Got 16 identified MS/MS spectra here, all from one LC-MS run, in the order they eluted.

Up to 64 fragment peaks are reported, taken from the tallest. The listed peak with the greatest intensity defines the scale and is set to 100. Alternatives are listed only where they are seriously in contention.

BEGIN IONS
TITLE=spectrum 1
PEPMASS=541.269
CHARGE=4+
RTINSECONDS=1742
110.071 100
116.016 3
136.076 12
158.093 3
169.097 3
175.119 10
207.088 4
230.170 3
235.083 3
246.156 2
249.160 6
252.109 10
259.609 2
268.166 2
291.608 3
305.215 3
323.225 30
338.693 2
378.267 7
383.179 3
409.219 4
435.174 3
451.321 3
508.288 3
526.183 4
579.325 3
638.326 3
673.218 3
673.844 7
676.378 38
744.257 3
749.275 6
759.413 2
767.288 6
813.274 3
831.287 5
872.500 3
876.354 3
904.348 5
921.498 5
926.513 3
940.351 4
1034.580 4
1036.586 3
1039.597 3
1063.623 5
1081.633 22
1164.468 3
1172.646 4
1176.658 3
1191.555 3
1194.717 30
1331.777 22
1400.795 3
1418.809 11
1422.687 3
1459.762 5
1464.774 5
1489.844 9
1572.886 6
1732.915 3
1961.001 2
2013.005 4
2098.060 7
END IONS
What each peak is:
110.071	imm H
136.076	imm Y
158.093	y1-NH3+
175.119	y1+
246.156	y2+
268.166	int. PAV
305.215	cleaved tag
338.693	y6++
409.219	y3+
508.288	y4+
579.325	y5+
676.378	y6+
759.413	y7-H2O+
872.500	y8-H2O+
1422.687	b10-CH4SO+
Likeliest peptide: (tmtpro)-HNNC(cam)M(ox)ASHLTPAVYAR
Conf.: 90%

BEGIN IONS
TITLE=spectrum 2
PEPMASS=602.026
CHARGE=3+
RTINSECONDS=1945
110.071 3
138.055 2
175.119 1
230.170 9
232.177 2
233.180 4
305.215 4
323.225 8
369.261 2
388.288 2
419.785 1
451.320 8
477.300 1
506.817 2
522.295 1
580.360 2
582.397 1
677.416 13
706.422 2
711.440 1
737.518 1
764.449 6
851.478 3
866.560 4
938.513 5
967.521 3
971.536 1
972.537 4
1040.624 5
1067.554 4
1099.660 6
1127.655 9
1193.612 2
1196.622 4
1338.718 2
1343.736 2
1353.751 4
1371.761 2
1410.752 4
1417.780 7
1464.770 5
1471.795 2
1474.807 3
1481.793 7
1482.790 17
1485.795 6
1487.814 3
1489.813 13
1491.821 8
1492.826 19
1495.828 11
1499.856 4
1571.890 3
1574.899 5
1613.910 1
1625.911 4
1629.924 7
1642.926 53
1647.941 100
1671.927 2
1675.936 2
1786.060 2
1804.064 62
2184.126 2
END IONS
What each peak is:
305.215	cleaved tag
369.261	b1++
451.320	y1+
477.300	b3++
580.360	y2+
677.416	y3+
737.518	b1+
764.449	y4+
851.478	y5+
866.560	b2+
938.513	y6+
1040.624	b4+
1067.554	y7+
1099.660	a5+
1127.655	b5+
1353.751	b7+
1804.064	precursor+
Likeliest peptide: (tmtpro)-K(tmtpro)ESSSPEK(tmtpro)
Conf.: 90%

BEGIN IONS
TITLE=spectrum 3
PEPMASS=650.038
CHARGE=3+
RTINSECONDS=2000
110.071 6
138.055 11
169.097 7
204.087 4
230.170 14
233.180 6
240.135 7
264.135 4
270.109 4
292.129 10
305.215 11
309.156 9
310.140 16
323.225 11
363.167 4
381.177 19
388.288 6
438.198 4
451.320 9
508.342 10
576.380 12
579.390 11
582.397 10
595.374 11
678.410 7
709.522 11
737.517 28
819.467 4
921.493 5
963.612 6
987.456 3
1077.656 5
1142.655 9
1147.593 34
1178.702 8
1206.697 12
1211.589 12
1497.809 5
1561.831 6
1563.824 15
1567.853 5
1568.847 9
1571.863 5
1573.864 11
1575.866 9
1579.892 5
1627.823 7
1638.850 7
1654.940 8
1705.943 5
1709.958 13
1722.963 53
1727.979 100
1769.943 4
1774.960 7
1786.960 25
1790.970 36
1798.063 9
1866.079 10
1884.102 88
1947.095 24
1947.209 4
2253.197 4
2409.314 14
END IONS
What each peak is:
305.215	cleaved tag
451.320	y1+
508.342	y2+
595.374	y3+
678.410	y4-CH4SO+
709.522	a1+
737.517	b1+
921.493	y6-CH4SO+
963.612	b3+
1077.656	b4+
1147.593	y8-CH4SO+
1178.702	a5+
1206.697	b5+
1211.589	y8+
Likeliest peptide: (tmtpro)-K(tmtpro)PENEM(ox)SGK(tmtpro)
Conf.: 90%

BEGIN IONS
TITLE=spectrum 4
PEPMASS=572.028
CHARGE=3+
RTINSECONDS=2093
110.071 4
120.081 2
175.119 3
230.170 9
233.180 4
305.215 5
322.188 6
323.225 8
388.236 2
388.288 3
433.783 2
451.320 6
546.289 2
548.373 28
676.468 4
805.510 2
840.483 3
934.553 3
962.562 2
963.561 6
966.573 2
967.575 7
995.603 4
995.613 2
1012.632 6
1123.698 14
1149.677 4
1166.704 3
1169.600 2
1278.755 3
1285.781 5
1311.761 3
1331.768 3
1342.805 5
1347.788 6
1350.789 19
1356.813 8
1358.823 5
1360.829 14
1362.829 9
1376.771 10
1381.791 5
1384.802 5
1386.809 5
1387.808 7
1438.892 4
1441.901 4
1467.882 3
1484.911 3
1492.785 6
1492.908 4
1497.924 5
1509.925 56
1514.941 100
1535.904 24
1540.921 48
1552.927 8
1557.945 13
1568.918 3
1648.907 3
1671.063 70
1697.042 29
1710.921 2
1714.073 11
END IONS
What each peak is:
305.215	cleaved tag
433.783	b2++
451.320	y1+
548.373	y2+
1149.677	b5-NH3+
1166.704	b5+
1714.073	precursor+
Likeliest peptide: (tmtpro)-K(tmtpro)ETAQPK(tmtpro)
Conf.: 90%

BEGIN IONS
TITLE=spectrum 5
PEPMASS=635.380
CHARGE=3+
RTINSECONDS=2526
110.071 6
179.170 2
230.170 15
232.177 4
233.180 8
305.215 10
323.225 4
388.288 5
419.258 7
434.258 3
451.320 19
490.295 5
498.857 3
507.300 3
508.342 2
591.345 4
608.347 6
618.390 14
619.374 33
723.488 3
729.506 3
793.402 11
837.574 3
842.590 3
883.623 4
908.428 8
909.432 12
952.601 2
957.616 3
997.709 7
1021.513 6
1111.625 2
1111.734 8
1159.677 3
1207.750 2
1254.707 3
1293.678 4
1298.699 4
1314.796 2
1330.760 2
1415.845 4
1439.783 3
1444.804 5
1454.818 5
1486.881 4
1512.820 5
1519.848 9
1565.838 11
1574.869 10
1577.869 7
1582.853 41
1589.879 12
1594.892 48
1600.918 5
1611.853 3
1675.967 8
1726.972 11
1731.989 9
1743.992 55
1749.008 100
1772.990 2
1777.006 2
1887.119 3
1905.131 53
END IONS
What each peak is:
305.215	cleaved tag
419.258	b1+
451.320	y1+
490.295	b2+
498.857	y3++
591.345	b3+
793.402	b5+
883.623	y2+
908.428	b6+
1021.513	b7+
1111.734	y4+
Likeliest peptide: (tmtpro)-NATSDDIK(tmtpro)K(tmtpro)
Conf.: 90%

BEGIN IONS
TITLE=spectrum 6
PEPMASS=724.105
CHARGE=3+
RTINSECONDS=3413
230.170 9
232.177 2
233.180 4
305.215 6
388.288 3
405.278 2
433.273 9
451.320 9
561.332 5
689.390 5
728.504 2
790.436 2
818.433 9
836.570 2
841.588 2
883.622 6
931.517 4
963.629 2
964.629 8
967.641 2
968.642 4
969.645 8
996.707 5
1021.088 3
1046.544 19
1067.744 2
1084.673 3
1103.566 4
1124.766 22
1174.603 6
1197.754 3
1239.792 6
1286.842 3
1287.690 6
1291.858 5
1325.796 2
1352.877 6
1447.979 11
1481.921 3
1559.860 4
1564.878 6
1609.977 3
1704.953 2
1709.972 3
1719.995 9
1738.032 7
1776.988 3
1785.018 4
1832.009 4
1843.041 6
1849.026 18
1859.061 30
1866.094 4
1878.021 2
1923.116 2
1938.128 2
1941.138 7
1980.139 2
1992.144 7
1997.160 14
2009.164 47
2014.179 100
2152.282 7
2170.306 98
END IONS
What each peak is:
305.215	cleaved tag
405.278	a1+
433.273	b1+
451.320	y1+
561.332	b2+
689.390	b3+
790.436	a4+
818.433	b4+
883.622	y2+
931.517	b5+
996.707	y3+
1046.544	b6+
1067.744	y4+
1103.566	b7+
1124.766	y5+
1174.603	b8+
1239.792	y6+
1287.690	b9+
1352.877	y7+
1481.921	y8+
1609.977	y9+
1719.995	b10+
1738.032	y10+
2170.306	precursor+
Likeliest peptide: (tmtpro)-QQQELDGALK(tmtpro)K(tmtpro)
Conf.: 99%

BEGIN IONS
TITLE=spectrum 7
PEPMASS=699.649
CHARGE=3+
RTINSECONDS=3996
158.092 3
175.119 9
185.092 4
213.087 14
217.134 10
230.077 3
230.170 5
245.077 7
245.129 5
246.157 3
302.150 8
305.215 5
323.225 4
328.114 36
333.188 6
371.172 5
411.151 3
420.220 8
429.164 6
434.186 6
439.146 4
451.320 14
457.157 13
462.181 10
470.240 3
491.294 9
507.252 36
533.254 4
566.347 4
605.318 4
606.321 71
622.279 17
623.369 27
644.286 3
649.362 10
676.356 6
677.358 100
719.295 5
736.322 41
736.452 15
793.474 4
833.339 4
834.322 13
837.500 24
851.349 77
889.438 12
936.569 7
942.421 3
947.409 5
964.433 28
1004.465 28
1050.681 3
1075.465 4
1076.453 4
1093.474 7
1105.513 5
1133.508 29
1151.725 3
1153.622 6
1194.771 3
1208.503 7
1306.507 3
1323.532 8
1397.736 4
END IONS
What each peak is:
158.092	y1-NH3+
175.119	y1+
185.092	int. PD-CO
213.087	int. PD
230.077	int. DN
245.077	int. DE
246.157	y2+
305.215	cleaved tag
328.114	int. PDD
333.188	y3+
420.220	y4+
457.157	int. PDDE
491.294	b1+
507.252	y5+
606.321	b2+
622.279	y6+
649.362	a3+
677.358	b3+
719.295	y7-NH3+
736.322	y7+
833.339	y8-H2O+
834.322	y8-NH3+
851.349	y8+
889.438	b5+
947.409	y9-NH3+
964.433	y9+
1004.465	b6+
1075.465	y10-H2O+
1076.453	y10-NH3+
1093.474	y10+
1105.513	a7+
1133.508	b7+
1208.503	y11+
1306.507	y12-NH3+
1323.532	y12+
Likeliest peptide: (tmtpro)-WDAPDDELDNDSSSAR
Conf.: 99%

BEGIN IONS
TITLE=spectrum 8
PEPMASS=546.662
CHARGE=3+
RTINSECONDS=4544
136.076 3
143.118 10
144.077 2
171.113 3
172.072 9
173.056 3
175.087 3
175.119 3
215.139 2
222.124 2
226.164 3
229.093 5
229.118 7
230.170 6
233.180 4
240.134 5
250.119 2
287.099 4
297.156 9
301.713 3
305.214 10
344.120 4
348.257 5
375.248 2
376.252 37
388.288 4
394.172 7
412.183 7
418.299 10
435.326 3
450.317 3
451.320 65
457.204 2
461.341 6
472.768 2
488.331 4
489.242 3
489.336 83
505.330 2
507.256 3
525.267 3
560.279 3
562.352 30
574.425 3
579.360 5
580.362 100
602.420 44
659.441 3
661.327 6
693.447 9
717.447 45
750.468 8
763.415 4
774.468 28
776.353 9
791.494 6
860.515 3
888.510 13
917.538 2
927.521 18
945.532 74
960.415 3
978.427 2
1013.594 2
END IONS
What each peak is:
143.118	int. GL-CO
144.077	int. GN-CO
171.113	int. GL
172.072	int. GN
173.056	int. DG
226.164	y1++
229.093	int. GNG
229.118	int. LD
287.099	int. DGN
305.214	cleaved tag
344.120	int. DGNG
348.257	a1+
376.252	b1+
451.320	y1+
461.341	a2+
489.336	b2+
562.352	y2-H2O+
574.425	a3+
580.362	y2+
602.420	b3+
693.447	y3+
717.447	b4+
750.468	y4+
774.468	b5+
860.515	a6+
888.510	b6+
917.538	a7+
927.521	b7-H2O+
945.532	b7+
Likeliest peptide: (tmtpro)-AILDGNGLEK(tmtpro)
Conf.: 99%

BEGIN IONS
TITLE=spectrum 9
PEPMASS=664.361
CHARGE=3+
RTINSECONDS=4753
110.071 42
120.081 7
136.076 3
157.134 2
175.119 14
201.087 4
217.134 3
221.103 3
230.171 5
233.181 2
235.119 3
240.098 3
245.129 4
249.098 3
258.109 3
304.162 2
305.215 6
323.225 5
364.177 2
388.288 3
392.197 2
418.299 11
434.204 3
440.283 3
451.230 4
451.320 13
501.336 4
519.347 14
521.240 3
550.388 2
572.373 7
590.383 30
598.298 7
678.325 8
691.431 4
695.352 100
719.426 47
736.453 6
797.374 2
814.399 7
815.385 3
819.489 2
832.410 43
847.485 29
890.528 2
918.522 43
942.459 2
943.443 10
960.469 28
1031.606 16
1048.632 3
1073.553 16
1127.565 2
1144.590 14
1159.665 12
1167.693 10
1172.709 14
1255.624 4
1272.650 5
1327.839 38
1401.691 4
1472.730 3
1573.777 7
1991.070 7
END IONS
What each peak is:
110.071	imm H
120.081	imm F
175.119	y1+
201.087	int. AE
217.134	int. PF-CO
235.119	int. HP
240.098	int. EQ-H2O
245.129	int. PF
258.109	int. EQ
304.162	y2+
305.215	cleaved tag
392.197	int. PFF
418.299	b1+
434.204	y3-NH3+
451.230	y3+
501.336	b2-H2O+
519.347	b2+
521.240	int. PFFE
572.373	b3-H2O+
590.383	b3+
598.298	y4+
678.325	y5-NH3+
691.431	a4+
695.352	y5+
719.426	b4+
814.399	y6-H2O+
815.385	y6-NH3+
819.489	a5+
832.410	y6+
847.485	b5+
890.528	a6+
918.522	b6+
942.459	y7-H2O+
943.443	y7-NH3+
960.469	y7+
1031.606	b7+
1073.553	y8+
1127.565	y9-NH3+
1144.590	y9+
1159.665	b8+
1255.624	y10-NH3+
1272.650	y10+
1401.691	y11+
1472.730	y12+
1573.777	y13+
1991.070	precursor+
Likeliest peptide: (tmtpro)-LTAEQALQHPFFER
Conf.: 99%

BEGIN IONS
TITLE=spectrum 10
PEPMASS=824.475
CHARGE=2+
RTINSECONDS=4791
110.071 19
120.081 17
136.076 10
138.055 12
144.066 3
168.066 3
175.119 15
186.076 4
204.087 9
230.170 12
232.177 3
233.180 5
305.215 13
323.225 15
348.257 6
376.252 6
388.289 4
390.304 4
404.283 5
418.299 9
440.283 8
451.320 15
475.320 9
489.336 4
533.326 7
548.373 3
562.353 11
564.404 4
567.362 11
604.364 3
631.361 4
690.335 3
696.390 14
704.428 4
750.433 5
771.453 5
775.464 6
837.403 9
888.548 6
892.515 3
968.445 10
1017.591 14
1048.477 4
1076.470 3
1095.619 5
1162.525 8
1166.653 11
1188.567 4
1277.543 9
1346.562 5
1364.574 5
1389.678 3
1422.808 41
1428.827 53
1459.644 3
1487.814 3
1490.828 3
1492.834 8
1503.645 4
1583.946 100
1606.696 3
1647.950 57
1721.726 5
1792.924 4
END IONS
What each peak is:
175.119	y1+
305.215	cleaved tag
390.304	a1+
418.299	b1+
489.336	b2+
548.373	a3+
567.362	y5-CH4SO+
631.361	y5+
704.428	b4+
775.464	b5+
888.548	b6+
1017.591	b7+
1095.619	y10-CH4SO+
1166.653	y11-CH4SO+
1647.950	precursor+
Likeliest peptide: (tmtpro)-LASQALEPM(ox)VLR
Conf.: 90%

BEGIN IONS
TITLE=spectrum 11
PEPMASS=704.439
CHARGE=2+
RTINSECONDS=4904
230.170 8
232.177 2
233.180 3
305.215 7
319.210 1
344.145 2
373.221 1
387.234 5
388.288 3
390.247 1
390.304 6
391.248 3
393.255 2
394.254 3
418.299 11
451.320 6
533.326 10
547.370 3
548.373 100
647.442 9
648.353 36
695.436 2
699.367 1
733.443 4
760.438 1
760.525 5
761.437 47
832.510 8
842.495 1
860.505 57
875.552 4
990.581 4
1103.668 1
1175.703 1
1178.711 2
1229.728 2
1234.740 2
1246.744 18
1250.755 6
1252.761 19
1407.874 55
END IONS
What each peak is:
305.215	cleaved tag
344.145	int. DDL
390.304	a1+
418.299	b1+
451.320	y1+
533.326	b2+
548.373	y2+
647.442	y3+
648.353	b3+
695.436	precursor-H2O++
733.443	a4+
760.525	y4+
761.437	b4+
832.510	a5+
842.495	b5-H2O+
860.505	b5+
875.552	y5+
990.581	y6+
1407.874	precursor+
Likeliest peptide: (tmtpro)-IDDLVPK(tmtpro)
Conf.: 99%

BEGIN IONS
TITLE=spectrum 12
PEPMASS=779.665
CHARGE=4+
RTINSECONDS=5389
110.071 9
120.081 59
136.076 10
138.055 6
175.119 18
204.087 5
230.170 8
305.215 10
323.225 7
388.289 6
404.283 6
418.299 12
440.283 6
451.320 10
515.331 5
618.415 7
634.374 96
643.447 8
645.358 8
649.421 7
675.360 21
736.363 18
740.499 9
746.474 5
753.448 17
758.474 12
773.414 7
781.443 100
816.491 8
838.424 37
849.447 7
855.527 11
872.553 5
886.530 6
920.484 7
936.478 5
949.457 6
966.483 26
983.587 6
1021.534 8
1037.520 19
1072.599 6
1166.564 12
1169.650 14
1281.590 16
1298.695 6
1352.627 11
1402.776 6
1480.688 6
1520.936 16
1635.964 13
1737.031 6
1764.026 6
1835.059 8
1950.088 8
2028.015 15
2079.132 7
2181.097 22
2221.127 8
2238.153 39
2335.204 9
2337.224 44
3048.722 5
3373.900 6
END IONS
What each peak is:
120.081	imm F
136.076	imm Y
175.119	y1+
305.215	cleaved tag
418.299	b1+
515.331	y4+
634.374	b3+
643.447	int. PIK(tmtpro)
675.360	y5+
740.499	int. PPIK(tmtpro)
753.448	a4+
758.474	int. PIK(tmtpro)D
781.443	b4+
838.424	y6+
855.527	int. PPIK(tmtpro)D
886.530	int. PIK(tmtpro)DQ
949.457	y7-NH3+
966.483	y7+
983.587	int. PPIK(tmtpro)DQ
1037.520	y8+
1166.564	y9+
1281.590	y10+
1352.627	y11+
1480.688	y12+
1520.936	b8+
1635.964	b9+
1764.026	b10+
1835.059	b11+
1950.088	b12+
2028.015	y14+
2079.132	b13+
2221.127	y16-NH3+
2238.153	y16+
2335.204	y17+
Likeliest peptide: (tmtpro)-LTDFPPIK(tmtpro)DQADEAQYC(cam)QLVR
Conf.: 99%

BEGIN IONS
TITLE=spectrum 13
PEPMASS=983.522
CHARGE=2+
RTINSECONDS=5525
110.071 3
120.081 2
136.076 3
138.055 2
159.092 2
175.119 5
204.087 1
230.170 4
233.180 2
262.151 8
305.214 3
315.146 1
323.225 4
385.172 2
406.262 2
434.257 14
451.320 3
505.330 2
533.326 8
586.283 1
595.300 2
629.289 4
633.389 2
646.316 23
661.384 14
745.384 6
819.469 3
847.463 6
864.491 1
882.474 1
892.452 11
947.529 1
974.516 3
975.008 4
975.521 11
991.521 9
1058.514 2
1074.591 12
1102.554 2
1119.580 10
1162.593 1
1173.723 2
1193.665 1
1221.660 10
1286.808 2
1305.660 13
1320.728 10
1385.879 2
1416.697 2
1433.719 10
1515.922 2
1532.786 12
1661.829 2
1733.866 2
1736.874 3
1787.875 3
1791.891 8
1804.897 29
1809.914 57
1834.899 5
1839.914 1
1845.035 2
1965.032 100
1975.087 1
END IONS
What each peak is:
120.081	imm F
159.092	imm W
175.119	y1+
262.151	y2+
305.214	cleaved tag
315.146	int. QW
385.172	int. PSAE
406.262	a1+
434.257	b1+
505.330	a2+
533.326	b2+
629.289	y6-NH3+
633.389	a3+
646.316	y6+
661.384	b3+
745.384	y7+
819.469	a4+
847.463	b4+
892.452	y8+
947.529	a5+
974.516	precursor-H2O++
975.008	precursor-NH3++
975.521	b5+
991.521	y9+
1074.591	b6+
1102.554	y10-NH3+
1119.580	y10+
1193.665	a7+
1221.660	b7+
1305.660	y11+
1320.728	b8+
1416.697	y12-NH3+
1433.719	y12+
1532.786	y13+
Likeliest peptide: (tmtpro)-EVQWQVFVPSAESR
Conf.: 99%

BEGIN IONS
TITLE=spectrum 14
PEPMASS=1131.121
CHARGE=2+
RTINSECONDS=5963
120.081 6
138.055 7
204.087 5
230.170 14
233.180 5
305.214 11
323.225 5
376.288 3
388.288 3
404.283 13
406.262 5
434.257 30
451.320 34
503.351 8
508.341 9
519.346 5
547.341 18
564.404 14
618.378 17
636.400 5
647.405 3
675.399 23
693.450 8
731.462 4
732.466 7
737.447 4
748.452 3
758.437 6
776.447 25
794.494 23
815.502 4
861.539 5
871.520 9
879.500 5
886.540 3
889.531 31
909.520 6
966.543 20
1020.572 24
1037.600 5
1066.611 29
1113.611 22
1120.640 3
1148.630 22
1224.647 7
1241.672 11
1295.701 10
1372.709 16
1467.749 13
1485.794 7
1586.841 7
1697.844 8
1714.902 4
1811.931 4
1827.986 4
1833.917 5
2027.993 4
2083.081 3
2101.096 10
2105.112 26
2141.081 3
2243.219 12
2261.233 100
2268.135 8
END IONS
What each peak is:
120.081	imm F
305.214	cleaved tag
406.262	a1+
434.257	b1+
451.320	y1+
519.346	a2+
547.341	b2+
564.404	y2+
647.405	a3+
675.399	b3+
693.450	y3+
748.452	a4+
758.437	b4-H2O+
776.447	b4+
794.494	y4+
861.539	a5+
871.520	b5-H2O+
889.531	b5+
909.520	y5+
966.543	y6+
1020.572	b6+
1113.611	y7+
1120.640	a7+
1148.630	b7+
1224.647	y8-NH3+
1241.672	y8+
1295.701	b8+
1372.709	y9+
1467.749	b10+
1485.794	y10+
1586.841	y11+
1697.844	b12+
1714.902	y12+
1827.986	y13+
2261.233	precursor+
Likeliest peptide: (tmtpro)-EIQTLMQFGDTEIK(tmtpro)
Conf.: 99%

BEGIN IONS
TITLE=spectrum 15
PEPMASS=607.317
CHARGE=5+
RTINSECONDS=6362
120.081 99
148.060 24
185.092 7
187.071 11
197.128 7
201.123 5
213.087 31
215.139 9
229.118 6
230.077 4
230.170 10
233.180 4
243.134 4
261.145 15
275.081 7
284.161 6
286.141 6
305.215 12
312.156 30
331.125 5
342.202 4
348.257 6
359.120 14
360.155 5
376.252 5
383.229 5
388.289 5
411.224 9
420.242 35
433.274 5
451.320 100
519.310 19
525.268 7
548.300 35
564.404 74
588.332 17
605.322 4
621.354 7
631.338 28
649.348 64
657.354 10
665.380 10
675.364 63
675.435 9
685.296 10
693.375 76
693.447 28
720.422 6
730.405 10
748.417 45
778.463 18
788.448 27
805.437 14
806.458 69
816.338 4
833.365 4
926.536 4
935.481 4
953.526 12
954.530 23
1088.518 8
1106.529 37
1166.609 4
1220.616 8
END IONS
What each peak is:
120.081	imm F
185.092	int. PD-CO
201.123	int. SL
213.087	int. PD
215.139	int. LE-CO
230.077	int. DN
243.134	int. LE
275.081	int. NC(cam)
305.215	cleaved tag
312.156	int. PDV
331.125	int. TDN
360.155	int. FPD
411.224	int. PDVV
420.242	b1+
451.320	y1+
519.310	b2+
525.268	int. PDVVN
564.404	y2+
588.332	b3-H2O+
665.380	a4+
675.364	b4-H2O+
675.435	y3-H2O+
685.296	int. PDVVNC(cam)
693.375	b4+
693.447	y3+
778.463	a5+
788.448	b5-H2O+
806.458	b5+
953.526	b6+
Likeliest peptide: (tmtpro)-DVSSLFPDVVNC(cam)MQTDNLELK(tmtpro)
Conf.: 90%

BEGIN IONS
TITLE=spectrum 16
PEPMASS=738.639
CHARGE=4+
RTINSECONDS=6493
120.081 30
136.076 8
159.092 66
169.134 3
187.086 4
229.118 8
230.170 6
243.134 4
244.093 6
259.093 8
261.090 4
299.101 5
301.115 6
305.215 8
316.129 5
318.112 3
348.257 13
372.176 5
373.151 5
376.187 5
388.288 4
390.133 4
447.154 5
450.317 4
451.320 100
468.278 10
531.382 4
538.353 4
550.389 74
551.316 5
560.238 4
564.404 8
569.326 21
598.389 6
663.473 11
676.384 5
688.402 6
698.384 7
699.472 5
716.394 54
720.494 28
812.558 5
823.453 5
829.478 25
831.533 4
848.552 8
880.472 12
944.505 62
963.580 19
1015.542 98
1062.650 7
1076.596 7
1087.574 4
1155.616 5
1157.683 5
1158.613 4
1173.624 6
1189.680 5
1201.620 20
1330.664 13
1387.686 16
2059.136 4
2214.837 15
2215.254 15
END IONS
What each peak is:
120.081	imm F
136.076	imm Y
159.092	imm W
229.118	int. LD
243.134	int. EL
244.093	int. DQ
259.093	int. EE
261.090	int. ME
301.115	int. DQG
305.215	cleaved tag
316.129	int. WE
318.112	int. EGM
372.176	int. EEL
373.151	int. DAW
376.187	int. FLD
390.133	int. MEE
447.154	int. EGME
451.320	y1+
468.278	b1+
550.389	y2+
551.316	b2-H2O+
569.326	b2+
663.473	y3+
688.402	a3+
698.384	b3-H2O+
716.394	b3+
720.494	y4+
829.478	b4+
831.533	y5-NH3+
848.552	y5+
944.505	b5+
963.580	y6+
1015.542	b6+
1062.650	y7+
1173.624	a7+
1201.620	b7+
1330.664	b8+
1387.686	b9+
Likeliest peptide: (tmtpro)-YTFLDAWEGMEELVDQGLVK(tmtpro)
Conf.: 99%

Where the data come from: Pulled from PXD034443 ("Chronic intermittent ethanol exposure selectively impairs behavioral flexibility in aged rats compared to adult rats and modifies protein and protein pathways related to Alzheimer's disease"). The sample analysed here came from Rattus norvegicus. Peptides were produced with trypsin as the protease. The spectra were recorded on Q Exactive HF.